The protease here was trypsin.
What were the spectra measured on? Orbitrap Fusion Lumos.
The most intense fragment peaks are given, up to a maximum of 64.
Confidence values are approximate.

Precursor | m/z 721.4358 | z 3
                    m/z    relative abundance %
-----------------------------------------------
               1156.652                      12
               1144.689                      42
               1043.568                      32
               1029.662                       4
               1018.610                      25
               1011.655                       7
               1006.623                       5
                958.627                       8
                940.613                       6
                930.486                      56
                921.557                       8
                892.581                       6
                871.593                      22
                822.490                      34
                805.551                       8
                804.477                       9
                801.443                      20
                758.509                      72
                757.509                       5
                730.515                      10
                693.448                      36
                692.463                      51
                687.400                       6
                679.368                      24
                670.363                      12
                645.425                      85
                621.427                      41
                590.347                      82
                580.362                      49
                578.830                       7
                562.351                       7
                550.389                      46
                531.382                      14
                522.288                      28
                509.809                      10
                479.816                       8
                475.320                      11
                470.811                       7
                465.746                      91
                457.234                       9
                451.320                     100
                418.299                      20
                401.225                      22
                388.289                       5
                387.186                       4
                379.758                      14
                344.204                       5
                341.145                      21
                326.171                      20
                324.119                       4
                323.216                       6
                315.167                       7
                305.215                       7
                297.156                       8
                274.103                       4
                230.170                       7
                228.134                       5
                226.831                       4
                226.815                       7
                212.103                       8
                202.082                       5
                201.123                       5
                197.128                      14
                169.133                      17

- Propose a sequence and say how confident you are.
  [TMTpro]-ILNIISADPVELEK[TMTpro]
Estimated confidence: 0.99

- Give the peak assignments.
  169.133 (internal PV-CO), 197.128 (internal PV), 201.123 (internal IS), 228.134 (internal LN), 274.103 (internal SAD), 305.215 (intact tag), 326.171 (internal PVE), 387.186 (internal ISAD), 418.299 (b_1), 451.320 (y_1), 509.809 (y_6++), 531.382 (b_2), 562.351 (y_2-H2O), 580.362 (y_2), 645.425 (b_3), 693.448 (y_3), 730.515 (a_4), 758.509 (b_4), 804.477 (y_4-H2O), 822.490 (y_4), 871.593 (b_5), 921.557 (y_5), 940.613 (b_6-H2O), 958.627 (b_6), 1011.655 (b_7-H2O), 1018.610 (y_6), 1029.662 (b_7), 1144.689 (b_8)

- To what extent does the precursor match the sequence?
  The deviation from the calculated m/z of 721.4358 is 0.0 ppm.

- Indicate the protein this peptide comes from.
  Efflux transporter (nolG, Q6MIU0), residues 679 to 692.

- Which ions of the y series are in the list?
  y1, y2, y3, y4, y5 and y6.

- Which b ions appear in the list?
  b1, b2, b3, b4, b5, b6, b7 and b8.